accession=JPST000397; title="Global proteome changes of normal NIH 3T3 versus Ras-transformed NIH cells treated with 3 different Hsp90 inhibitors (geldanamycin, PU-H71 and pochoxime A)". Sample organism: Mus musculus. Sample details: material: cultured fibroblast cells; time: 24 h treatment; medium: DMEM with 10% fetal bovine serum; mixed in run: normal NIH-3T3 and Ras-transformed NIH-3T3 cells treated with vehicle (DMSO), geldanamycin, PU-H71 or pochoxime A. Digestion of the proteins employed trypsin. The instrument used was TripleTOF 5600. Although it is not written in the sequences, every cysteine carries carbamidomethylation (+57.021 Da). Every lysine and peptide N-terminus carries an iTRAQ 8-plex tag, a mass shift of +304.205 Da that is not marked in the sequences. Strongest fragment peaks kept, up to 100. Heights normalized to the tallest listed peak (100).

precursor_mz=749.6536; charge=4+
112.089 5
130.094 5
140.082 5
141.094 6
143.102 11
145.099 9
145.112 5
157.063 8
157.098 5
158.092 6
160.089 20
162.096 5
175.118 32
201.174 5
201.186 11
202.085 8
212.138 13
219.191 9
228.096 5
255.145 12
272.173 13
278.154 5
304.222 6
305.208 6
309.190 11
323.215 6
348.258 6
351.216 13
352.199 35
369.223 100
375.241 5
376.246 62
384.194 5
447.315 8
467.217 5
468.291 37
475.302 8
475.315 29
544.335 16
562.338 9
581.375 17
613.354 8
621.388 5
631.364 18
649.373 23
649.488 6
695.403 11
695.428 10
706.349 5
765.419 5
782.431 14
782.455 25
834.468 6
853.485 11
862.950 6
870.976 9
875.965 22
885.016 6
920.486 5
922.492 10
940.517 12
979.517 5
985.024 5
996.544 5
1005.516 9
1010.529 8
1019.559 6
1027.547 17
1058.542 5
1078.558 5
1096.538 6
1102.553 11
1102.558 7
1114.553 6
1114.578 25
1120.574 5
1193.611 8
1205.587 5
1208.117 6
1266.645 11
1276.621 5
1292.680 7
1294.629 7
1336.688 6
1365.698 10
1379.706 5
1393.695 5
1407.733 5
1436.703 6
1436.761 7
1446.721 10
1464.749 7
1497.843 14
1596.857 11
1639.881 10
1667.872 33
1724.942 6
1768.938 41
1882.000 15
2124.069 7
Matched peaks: 175.118 -> y1 +R, 272.173 -> y2 +P, 369.223 -> y3 +P, 468.291 -> y4 +V, 581.375 -> y5 +I, 695.428 -> y6 +N, 782.455 -> y7 +S, 853.485 -> y8 +A, 940.517 -> y9 +S, 1027.547 -> y10 +S, 1114.578 -> y11 +S, 376.246 -> b1 +A, 475.315 -> b2 +V, 562.338 -> b3 +S, 649.373 -> b4 +S, 1596.857 -> b14, 1667.872 -> b15 +A, 1768.938 -> b16 +T, 1882.000 -> b17 +I, 985.024 -> b18++ +S, 1208.117 -> b23++, 158.092 -> y1-NH3, 255.145 -> y2-NH3, 352.199 -> y3-NH3, 765.419 -> y7-NH3, 922.492 -> y9-H2O, 1010.529 -> y10-NH3, 544.335 -> b3-H2O, 631.364 -> b4-H2O, 875.965 -> b16-H2O++, 1019.559 -> b19-H2O++, 348.258 -> a1, 447.315 -> a2, 305.208 -> cleaved tag
Proposed peptide: AVSSPPTSPRPGSAATISSSASNIVPPR
Certainty: 99%
Alternative assignments: none
Mods: only the fixed ones
Molecular formula: C121[13C]7H215N38[15N]O43
Theoretical neutral mass: 2994.6041 Da
Precursor mass error: -6.3 ppm
Explained intensity: 59%
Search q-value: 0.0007
Protein match: Signal recognition particle subunit SRP72 (Srp72, F8VQC1)
Residues: 618-645
Observed mass: 2994.585 Da
Residues whose order the peaks leave open: P5-A14